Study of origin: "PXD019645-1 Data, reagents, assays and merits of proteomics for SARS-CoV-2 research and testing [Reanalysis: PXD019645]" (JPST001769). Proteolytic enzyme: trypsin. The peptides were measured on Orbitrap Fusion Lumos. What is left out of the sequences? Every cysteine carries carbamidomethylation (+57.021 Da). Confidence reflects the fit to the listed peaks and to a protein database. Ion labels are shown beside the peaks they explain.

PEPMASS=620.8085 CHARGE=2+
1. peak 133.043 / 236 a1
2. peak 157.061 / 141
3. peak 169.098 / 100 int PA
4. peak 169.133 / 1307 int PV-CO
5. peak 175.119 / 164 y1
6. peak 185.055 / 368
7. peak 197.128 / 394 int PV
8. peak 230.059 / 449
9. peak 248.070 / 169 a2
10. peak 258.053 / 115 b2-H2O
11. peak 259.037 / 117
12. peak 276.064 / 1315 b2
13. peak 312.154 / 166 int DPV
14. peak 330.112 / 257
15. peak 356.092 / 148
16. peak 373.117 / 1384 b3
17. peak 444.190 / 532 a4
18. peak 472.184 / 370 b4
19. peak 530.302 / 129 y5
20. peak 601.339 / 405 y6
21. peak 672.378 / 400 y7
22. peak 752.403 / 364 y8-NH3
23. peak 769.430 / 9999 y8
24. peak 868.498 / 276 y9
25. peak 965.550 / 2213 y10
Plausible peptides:
* CDPVPAANGAIR: 99%
Mods: only the fixed ones
Molecular formula: C51H85N17O17S
Monoisotopic mass: 1239.6030 Da
Matched intensity: 93%
Bonds covered: 7 of 11
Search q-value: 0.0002
Precursor neutral mass: 1239.602 Da